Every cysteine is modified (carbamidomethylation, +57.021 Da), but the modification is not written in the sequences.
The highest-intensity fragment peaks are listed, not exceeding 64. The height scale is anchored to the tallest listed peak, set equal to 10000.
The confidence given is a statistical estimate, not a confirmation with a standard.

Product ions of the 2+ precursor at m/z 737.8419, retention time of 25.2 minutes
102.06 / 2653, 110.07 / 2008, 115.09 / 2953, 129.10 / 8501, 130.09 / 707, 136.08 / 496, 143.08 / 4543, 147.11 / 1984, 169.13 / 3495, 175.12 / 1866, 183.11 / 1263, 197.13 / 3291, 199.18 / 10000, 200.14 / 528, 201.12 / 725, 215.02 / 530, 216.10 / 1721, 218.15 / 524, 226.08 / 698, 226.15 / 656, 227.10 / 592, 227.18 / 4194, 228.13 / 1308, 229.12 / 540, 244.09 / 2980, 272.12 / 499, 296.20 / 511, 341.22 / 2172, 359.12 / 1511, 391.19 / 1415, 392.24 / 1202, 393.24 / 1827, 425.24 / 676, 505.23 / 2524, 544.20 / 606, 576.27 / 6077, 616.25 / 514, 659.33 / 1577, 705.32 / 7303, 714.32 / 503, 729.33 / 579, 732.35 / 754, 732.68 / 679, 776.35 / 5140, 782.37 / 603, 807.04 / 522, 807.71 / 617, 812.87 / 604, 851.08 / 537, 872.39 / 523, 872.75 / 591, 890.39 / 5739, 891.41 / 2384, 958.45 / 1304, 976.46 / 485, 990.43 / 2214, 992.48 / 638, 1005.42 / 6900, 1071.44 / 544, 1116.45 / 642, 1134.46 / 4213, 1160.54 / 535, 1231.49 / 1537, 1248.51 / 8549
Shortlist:
#1 LLNEDNAEANSER (high, 99%)
Mods: none
Elemental formula: C58H95N19O26
Theoretical neutral mass: 1473.6696 Da
Precursor mass error: -0.2 ppm
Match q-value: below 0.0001
Observed mass: 1473.669 Da
Order taken from the database: S11-E12
Assigned peaks: 102.06: Imm-E; 175.12: y1+; 199.18: a2+; 200.14: int(LN-CO); 216.10: int(NE-CO); 226.08: int(NE-H2O); 227.18: b2+; 228.13: int(LN); 244.09: int(NE); 272.12: int(AEA); 341.22: b3+; 359.12: int(NED); 391.19: y3+; 505.23: y4+; 576.27: y5+; 616.25: y11-NH3++; 705.32: y6+; 729.33: precursor-NH3++; 776.35: y7+; 872.39: y8-H2O+; 890.39: y8+; 1005.42: y9+; 1116.45: y10-H2O+; 1134.46: y10+; 1231.49: y11-NH3+; 1248.51: y11+

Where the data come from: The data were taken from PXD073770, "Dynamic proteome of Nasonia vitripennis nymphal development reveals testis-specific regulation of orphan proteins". The sample derives from Nasonia vitripennis. Proteolysis: trypsin. Tandem mass spectra were obtained on Q Exactive HF.